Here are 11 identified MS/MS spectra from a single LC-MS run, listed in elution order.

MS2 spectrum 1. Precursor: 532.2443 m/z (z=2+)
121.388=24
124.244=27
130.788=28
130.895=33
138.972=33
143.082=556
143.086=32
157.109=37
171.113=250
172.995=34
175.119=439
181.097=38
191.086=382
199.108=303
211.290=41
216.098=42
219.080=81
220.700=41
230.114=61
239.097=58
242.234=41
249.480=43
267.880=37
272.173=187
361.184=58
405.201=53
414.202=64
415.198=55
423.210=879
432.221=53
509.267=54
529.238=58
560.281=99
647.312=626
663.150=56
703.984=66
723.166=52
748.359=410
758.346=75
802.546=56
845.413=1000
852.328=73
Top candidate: SMPTSQAADR, 99%
PTMs: none | Chemical formula: C41H70N14O17S | Backbone bonds with an ion: 7 of 9
Labelled peaks: 845.41 y8+, 423.21 y8++, 647.31 y6+, 143.08 internal-AA, 175.12 y1+, 748.36 y7+, 191.09 a2+, 199.11 internal-PT, 171.11 internal-PT-CO, 560.28 y5+, 219.08 b2+, 414.20 internal-PTSQ, 361.18 y3+, 415.20 y4-NH3+, 432.22 y4+, 216.10 internal-SQ, 181.10 internal-PT-H2O, 157.11 y1-H2O+

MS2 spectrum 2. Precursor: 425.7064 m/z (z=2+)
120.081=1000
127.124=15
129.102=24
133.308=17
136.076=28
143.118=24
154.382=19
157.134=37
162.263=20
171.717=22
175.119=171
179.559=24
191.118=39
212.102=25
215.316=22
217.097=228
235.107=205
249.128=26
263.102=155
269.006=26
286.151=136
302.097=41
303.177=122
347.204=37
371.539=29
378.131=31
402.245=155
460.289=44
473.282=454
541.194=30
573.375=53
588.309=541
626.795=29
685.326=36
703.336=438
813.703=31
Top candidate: FDDAVQR, 99%
PTMs: none | Chemical formula: C36H55N11O13 | Backbone bonds with an ion: 6 of 6
Labelled peaks: 120.08 imm. F, 588.31 y5+, 473.28 y4+, 703.34 y6+, 235.11 a2+, 175.12 y1+, 263.10 b2+, 402.25 y3+, 286.15 y2-NH3+, 303.18 y2+, 302.10 internal-DDA, 685.33 y6-H2O+, 378.13 b3+

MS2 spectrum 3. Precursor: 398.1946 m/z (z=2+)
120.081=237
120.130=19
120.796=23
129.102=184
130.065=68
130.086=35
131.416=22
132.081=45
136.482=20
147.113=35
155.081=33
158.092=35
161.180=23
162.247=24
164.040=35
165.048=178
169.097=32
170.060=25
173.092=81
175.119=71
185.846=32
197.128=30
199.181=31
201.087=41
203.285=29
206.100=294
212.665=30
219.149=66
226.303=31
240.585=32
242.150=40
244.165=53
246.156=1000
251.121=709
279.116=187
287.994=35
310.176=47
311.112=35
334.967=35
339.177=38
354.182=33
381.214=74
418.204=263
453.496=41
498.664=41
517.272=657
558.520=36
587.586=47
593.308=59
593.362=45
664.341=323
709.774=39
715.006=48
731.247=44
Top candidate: MFVGDAR, 95%
PTMs: none | Chemical formula: C34H54N10O10S | Backbone bonds with an ion: 5 of 6
Labelled peaks: 246.16 y2+, 251.12 a2+, 517.27 y5+, 664.34 y6+, 418.20 y4+, 120.08 imm. F, 279.12 b2+, 175.12 y1+, 158.09 y1-NH3+

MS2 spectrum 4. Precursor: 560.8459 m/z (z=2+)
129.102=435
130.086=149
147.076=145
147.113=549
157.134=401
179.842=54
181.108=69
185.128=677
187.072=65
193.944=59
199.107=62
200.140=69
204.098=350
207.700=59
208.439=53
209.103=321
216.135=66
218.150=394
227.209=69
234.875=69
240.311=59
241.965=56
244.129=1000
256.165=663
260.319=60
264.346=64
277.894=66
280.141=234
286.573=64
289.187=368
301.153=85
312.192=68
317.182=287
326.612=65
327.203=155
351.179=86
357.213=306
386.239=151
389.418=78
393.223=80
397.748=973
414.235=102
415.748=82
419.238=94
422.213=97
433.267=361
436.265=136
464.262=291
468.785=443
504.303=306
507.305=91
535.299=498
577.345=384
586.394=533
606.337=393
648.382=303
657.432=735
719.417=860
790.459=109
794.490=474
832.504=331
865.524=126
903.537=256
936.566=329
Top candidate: LAAAHAALLAAK, 99%
PTMs: none | Chemical formula: C51H89N15O13 | Backbone bonds with an ion: 11 of 11
Labelled peaks: 397.75 y8++, 719.42 b8+, 657.43 y7+, 185.13 b2+, 256.17 b3+, 147.11 y1+, 586.39 y6+, 535.30 b6+, 794.49 y8+, 468.79 y10++, 129.10 y1-H2O+, 157.13 a2+, 218.15 y2+, 606.34 b7+, 289.19 y3+, 433.27 y9++, 832.50 b9+, 936.57 y10+, 209.10 internal-AH, 504.30 y11++, 464.26 b5+, 903.54 b10+, 280.14 internal-AAH, 327.20 b4+, 130.09 y1-NH3+, 436.27 a5+, 865.52 y9+, 507.31 a6+, 351.18 internal-AAAH, 393.22 internal-HAAL, 200.14 y2-H2O+, 181.11 internal-AH-CO

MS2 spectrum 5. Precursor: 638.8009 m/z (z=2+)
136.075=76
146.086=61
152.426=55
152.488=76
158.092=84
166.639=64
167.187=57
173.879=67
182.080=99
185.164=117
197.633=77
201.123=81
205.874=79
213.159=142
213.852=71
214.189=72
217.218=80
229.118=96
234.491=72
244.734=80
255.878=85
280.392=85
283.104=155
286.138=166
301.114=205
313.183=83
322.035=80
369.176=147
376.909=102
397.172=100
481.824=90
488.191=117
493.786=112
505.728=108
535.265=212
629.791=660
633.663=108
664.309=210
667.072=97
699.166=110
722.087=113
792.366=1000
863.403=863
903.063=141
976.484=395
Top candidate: QGDLAGAETAMGR, 90%
PTMs: none | Chemical formula: C50H85N17O20S | Backbone bonds with an ion: 5 of 12
Labelled peaks: 792.37 y8+, 863.40 y9+, 629.79 parent-H2O++, 976.48 y10+, 535.27 y5+, 664.31 y6+, 301.11 b3+, 286.14 internal-GDL, 283.10 b3-H2O+, 397.17 b4-NH3+, 229.12 internal-DL, 158.09 a2+, 201.12 internal-DL-CO

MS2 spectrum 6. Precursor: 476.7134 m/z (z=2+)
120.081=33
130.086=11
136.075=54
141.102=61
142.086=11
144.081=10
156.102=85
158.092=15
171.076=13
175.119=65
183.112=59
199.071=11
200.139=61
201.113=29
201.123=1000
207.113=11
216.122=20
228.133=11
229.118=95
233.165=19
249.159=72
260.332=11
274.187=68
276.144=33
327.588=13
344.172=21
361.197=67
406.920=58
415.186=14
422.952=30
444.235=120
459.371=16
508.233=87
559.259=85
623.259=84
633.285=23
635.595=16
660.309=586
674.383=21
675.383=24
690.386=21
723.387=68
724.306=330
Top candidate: DITDM[+15.9949]WR, 99%
PTMs: oxidation on M5 | Chemical formula: C40H61N11O14S | Backbone bonds with an ion: 5 of 6
Labelled peaks: 201.12 a2+, 660.31 y5-CH4SO+, 724.31 y5+, 444.24 y3-CH4SO+, 229.12 b2+, 508.23 y3+, 559.26 y4-CH4SO+, 623.26 y4+, 361.20 y2+, 175.12 y1+, 344.17 y2-NH3+, 158.09 y1-NH3+

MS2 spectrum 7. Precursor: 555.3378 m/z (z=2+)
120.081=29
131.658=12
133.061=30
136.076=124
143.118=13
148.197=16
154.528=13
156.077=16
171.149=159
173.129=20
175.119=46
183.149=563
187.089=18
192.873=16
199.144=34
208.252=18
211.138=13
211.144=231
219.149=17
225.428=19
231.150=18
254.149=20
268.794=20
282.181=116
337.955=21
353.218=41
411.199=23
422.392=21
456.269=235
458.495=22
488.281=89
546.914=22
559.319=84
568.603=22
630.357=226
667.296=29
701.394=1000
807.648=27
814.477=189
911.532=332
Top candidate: VVPIAAALAER, 99%
PTMs: none | Chemical formula: C50H88N14O14 | Backbone bonds with an ion: 7 of 10
Labelled peaks: 701.39 y7+, 183.15 internal-PI-CO, 911.53 y9+, 456.27 y9++, 211.14 internal-PI, 630.36 y6+, 814.48 y8+, 171.15 a2+, 282.18 internal-PIA, 488.28 y4+, 559.32 y5+, 175.12 y1+, 353.22 internal-PIAA, 199.14 b2+

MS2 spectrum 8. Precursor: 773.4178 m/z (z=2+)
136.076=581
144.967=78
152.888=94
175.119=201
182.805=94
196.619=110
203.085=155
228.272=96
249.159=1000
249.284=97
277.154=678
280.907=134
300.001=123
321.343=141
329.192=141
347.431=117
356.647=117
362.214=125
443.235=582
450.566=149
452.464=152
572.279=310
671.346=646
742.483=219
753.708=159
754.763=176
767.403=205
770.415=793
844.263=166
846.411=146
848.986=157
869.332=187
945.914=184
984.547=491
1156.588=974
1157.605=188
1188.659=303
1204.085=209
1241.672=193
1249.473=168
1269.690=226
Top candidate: LYIGDTLVVENPGR, 99%
PTMs: none | Chemical formula: C69H112N18O22 | Backbone bonds with an ion: 9 of 13
Labelled peaks: 249.16 a2+, 1156.59 y11+, 770.42 y7+, 277.15 b2+, 671.35 y6+, 443.24 y4+, 136.08 imm. Y, 984.55 y9+, 572.28 y5+, 1269.69 y12+, 175.12 y1+, 329.19 y3+

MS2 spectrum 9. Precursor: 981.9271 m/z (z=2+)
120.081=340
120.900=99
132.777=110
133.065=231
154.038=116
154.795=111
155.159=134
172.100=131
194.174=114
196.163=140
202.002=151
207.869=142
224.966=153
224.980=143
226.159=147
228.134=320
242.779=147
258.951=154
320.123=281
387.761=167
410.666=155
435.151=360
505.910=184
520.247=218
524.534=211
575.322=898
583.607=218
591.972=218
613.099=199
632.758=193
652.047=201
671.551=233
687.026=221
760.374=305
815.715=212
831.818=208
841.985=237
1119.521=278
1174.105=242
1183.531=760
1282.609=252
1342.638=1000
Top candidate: DGFDVM[+15.9949]VYTNDDPIM[+15.9949]AK, 90%
PTMs: oxidation on M6 and oxidation on M15 | Chemical formula: C84H127N19O31S2 | Backbone bonds with an ion: 5 of 16
Labelled peaks: 575.32 y5+, 1183.53 y10+, 435.15 b4+, 120.08 imm. F, 320.12 b3+, 1282.61 y11+

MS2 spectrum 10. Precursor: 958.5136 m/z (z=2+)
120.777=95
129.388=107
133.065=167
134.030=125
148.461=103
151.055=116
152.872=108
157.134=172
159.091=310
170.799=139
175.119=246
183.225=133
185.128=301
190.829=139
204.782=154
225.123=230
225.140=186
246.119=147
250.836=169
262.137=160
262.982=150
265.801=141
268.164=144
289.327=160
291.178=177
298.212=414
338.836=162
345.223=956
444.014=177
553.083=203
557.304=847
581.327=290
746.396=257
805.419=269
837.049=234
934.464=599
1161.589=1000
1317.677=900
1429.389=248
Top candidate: ALLATEGVNLEFTPDGIR, 99%
PTMs: none | Chemical formula: C85H138N22O28 | Backbone bonds with an ion: 9 of 17
Labelled peaks: 1161.59 y10+, 345.22 y3+, 1317.68 y12+, 557.30 y5+, 934.46 y8+, 298.21 b3+, 185.13 b2+, 581.33 b6-H2O+, 805.42 y7+, 175.12 y1+, 157.13 a2+

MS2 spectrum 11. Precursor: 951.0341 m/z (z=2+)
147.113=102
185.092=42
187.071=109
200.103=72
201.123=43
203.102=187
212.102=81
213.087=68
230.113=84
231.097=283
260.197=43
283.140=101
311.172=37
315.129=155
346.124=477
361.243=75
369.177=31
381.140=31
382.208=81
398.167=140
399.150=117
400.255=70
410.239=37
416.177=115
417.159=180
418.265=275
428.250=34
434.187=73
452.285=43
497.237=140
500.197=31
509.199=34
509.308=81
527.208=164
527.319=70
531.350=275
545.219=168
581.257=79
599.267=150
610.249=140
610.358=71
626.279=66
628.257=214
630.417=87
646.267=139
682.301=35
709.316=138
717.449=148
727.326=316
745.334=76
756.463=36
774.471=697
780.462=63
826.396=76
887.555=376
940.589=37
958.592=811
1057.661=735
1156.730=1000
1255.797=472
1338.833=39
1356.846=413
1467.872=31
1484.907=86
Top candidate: TEDAQTVVVALGSVLGTIK, 99%
PTMs: none | Chemical formula: C83H145N21O29 | Backbone bonds with an ion: 17 of 18
Labelled peaks: 1156.73 y12+, 958.59 y10+, 1057.66 y11+, 774.47 y8+, 346.12 b3+, 1255.80 y13+, 1356.85 y14+, 887.56 y9+, 727.33 b7-H2O+, 231.10 b2+, 418.27 y4+, 531.35 y5+, 628.26 b6-H2O+, 203.10 a2+, 417.16 b4+, 545.22 b5+, 527.21 b5-H2O+, 315.13 internal-DAQ, 717.45 y7+, 646.27 b6+, 399.15 b4-H2O+, 416.18 internal-DAQT, 187.07 internal-DA, 147.11 y1+, 630.42 y6+, 1484.91 y15+, 230.11 internal-QT, 212.10 internal-QT-H2O, 826.40 b8-H2O+, 745.33 b7+, 361.24 y3+, 200.10 internal-AQ, 400.26 y4-H2O+, 213.09 b2-H2O+, 201.12 internal-TV, 260.20 y2+, 1338.83 y14-H2O+, 940.59 y10-H2O+, 756.46 y8-H2O+, 428.25 internal-QTVV, 1467.87 y15-NH3+

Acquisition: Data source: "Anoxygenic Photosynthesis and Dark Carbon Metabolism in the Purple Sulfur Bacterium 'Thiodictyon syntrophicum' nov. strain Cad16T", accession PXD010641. Taxonomy: Candidatus Thiodictyon syntrophicum str. Cad16. Purple sulfur bacterium str. Cad16T cultures were incubated in dialysis bags in the Lake Cadagno chemocline for three months. Samples were taken during day (light) and night (dark) to compare the proteome by label-free quantitative proteomics. Experimental condition: strain: Cad16T; genome: GCA_002813775.1; material: cells from in situ dialysis bag culture; medium: autotrophic Pfennig's medium II; setting: Lake Cadagno chemocline, in situ. The digesting enzyme was trypsin. Run on Q Exactive, fragmented with HCD.